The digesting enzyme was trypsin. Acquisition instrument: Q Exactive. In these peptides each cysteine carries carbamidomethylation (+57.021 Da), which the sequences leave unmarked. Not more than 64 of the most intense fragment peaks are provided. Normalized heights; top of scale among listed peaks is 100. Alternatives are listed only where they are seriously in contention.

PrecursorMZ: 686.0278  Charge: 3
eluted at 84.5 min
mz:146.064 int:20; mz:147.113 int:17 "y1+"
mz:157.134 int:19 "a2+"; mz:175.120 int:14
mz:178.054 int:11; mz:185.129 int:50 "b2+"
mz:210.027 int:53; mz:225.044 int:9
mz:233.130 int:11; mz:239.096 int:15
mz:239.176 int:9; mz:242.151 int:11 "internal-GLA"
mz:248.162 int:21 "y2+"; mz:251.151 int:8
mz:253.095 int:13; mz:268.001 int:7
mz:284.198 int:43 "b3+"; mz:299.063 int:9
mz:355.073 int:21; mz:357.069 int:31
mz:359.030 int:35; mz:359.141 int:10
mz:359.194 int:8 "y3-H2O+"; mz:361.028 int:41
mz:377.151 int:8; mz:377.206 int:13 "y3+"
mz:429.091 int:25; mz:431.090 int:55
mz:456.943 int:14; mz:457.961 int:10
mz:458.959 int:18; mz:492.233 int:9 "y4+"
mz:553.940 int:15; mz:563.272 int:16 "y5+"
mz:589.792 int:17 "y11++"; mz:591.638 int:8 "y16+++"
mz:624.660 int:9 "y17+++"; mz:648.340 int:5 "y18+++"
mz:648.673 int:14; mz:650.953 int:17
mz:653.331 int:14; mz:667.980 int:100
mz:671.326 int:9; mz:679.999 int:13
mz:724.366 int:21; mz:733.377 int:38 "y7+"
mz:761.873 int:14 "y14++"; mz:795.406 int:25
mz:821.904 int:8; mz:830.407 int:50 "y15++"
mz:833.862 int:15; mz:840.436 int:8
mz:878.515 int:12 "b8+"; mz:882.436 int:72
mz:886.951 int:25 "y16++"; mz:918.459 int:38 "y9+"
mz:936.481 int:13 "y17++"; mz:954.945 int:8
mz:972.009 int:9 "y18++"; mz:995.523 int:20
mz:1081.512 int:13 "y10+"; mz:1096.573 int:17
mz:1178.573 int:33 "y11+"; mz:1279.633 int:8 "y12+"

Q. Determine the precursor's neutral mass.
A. The neutral mass is 2055.062 Da, from (m/z − 1.00728) × 3.

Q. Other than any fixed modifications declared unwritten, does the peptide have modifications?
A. No modifications to list.

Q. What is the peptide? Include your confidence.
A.
#1 IAVIHDKTPYGQGLADETK: 0.99